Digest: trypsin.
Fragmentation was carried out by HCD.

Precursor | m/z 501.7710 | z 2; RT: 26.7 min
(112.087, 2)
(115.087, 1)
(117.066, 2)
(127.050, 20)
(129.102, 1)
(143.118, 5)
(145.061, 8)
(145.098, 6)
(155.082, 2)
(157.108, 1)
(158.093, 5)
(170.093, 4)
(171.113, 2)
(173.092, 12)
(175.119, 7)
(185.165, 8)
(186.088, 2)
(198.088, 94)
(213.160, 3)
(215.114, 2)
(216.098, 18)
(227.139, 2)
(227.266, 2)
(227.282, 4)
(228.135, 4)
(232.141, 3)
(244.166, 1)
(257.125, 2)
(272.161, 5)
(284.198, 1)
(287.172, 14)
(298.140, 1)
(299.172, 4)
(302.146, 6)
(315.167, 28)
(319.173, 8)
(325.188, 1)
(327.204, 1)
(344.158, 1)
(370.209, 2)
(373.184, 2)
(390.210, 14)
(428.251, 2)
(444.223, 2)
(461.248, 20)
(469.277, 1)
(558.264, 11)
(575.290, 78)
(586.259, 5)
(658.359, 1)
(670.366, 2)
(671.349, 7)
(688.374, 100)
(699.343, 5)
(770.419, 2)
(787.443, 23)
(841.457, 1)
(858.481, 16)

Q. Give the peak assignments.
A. y1 +R at 175.119, y2 +G at 232.141, y3 +S at 319.173, y4 +A at 390.210, y5 +A at 461.248, y6 +N at 575.290, y7 +I at 688.374, y8 +V at 787.443, y9 +A at 858.481, b1 +[Carbamyl]-T at 145.061, b2 +A at 216.098, b3 +V at 315.167, b4 +I at 428.251, y1-H2O at 157.108, y1-NH3 at 158.093, y2-NH3 at 215.114, y3-NH3 at 302.146, y4-NH3 at 373.184, y5-NH3 at 444.223, y6-NH3 at 558.264, y7-H2O at 670.366, y7-NH3 at 671.349, y8-NH3 at 770.419, y9-NH3 at 841.457, b2-H2O at 198.088, a1 at 117.066, a3 at 287.172, AV-CO internal at 143.118, AV internal at 171.113, VI-CO internal at 185.165, NA internal at 186.088, VI internal at 213.160, IN internal at 228.135, NAA internal at 257.125, AVI internal at 284.198, INA internal at 299.172, VIN internal at 327.204, NAAS internal at 344.158, INAA internal at 370.209, imm R-NH3 at 112.087

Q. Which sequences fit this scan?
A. [Carbamyl]-TAVINAASGR
Confidence in the match: 90%

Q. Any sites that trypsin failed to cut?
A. Zero.

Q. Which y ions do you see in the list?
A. y1, y2, y3, y4, y5, y6, y7, y8 and y9.